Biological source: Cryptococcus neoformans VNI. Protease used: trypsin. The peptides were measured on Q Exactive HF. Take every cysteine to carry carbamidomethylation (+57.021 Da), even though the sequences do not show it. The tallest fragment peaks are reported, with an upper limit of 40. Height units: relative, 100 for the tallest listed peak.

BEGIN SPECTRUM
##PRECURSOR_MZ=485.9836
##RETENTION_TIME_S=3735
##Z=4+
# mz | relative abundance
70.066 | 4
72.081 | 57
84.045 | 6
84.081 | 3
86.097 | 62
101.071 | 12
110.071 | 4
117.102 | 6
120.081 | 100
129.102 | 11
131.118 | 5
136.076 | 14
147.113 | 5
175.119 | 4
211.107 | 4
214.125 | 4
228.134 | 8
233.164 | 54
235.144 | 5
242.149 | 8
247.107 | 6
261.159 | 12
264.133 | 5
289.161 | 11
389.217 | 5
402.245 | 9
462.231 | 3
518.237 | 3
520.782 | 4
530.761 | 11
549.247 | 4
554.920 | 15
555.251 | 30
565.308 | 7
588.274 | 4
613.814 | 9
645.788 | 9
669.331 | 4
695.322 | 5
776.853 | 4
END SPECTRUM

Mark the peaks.
y1 at 175.12, y2 at 289.16, y3 at 402.25, y4 at 565.31, y7(2+) at 462.23, y8(2+) at 530.76, y9(2+) at 588.27, y10(2+) at 645.79, y11(2+) at 695.32, y12(2+) at 776.85, y12(3+) at 518.24, b2 at 261.16, b3 at 389.22, a2 at 233.16, int. IN at 228.13, int. LQ at 242.15, Imm-V at 72.08, Imm-Q-NH3 at 84.05, Imm-K-NH3 at 84.08, Imm-L/I at 86.10, Imm-Q at 101.07, Imm-H at 110.07, Imm-F at 120.08, Imm-Y at 136.08

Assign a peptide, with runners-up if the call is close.
FLQYVDDHKDDYINR [99%]